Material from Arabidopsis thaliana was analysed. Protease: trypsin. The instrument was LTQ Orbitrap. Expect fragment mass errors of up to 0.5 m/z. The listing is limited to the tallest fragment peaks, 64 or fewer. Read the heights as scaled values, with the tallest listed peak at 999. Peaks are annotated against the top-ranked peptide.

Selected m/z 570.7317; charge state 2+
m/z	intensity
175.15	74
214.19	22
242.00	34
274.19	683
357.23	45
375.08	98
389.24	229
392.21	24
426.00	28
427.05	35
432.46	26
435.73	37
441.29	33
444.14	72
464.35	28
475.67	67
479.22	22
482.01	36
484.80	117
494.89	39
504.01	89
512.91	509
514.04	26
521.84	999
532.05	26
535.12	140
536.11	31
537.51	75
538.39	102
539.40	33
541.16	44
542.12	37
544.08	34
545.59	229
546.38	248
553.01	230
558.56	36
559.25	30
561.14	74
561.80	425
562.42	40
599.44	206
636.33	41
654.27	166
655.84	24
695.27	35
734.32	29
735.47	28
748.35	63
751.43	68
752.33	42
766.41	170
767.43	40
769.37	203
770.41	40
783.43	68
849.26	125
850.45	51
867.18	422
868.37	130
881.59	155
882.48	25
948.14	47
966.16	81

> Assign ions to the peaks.
175.15	y1
274.19	y2
389.24	y3
599.44	y5
766.41	y6
881.59	y7
484.80	y8^2
375.08	b4
867.18	b8
966.16	b9
748.35	y6-H2O
783.43	y7-H3PO4
242.00	b3-H2O
357.23	b4-H2O
444.14	b5-H3PO4
541.16	b6-H3PO4
654.27	b7-H3PO4
734.32	b7-H2O
769.37	b8-H3PO4
849.26	b8-H2O
521.84	p-H3PO4^2
561.80	p-H2O^2
767.43	y6 iso1
770.41	b8-H3PO4 iso1
850.45	b8-H2O iso1
882.48	y7 iso1

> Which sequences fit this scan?
DGSDS(ph)PIDVR (secure, 99%)